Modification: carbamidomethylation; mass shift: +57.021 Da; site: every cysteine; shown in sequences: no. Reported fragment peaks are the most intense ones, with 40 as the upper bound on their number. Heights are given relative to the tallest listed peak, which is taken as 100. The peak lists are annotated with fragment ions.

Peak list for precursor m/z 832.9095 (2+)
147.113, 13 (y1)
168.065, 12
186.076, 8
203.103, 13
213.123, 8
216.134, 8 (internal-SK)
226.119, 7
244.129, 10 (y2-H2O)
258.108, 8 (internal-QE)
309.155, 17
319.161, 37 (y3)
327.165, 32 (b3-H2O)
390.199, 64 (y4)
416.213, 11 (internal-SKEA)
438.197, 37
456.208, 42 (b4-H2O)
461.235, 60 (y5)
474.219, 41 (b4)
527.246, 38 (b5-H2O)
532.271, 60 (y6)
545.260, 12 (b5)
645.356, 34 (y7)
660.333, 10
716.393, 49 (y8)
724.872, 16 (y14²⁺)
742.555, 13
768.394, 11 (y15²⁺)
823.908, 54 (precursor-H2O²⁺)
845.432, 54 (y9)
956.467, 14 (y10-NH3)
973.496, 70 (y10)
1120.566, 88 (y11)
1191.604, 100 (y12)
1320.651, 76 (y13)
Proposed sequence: ESKEAFQEALAAAGDK 0.99
PTMs: none
Error: -0.5 ppm
Matched intensity: 89%
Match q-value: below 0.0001
Source protein: Thioredoxin (Txn, P10639)
Residues: 6-21
Organism: Mus musculus
Precursor neutral mass: 1663.804 Da
Order not shown by the fragments: G14-D15

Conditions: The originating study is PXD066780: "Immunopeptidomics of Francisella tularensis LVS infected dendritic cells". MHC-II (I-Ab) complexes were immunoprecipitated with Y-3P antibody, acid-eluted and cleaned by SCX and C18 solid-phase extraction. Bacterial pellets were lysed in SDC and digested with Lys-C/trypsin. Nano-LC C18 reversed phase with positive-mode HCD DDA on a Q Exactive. Undigested sample; no protease applied. Data acquired on Q Exactive.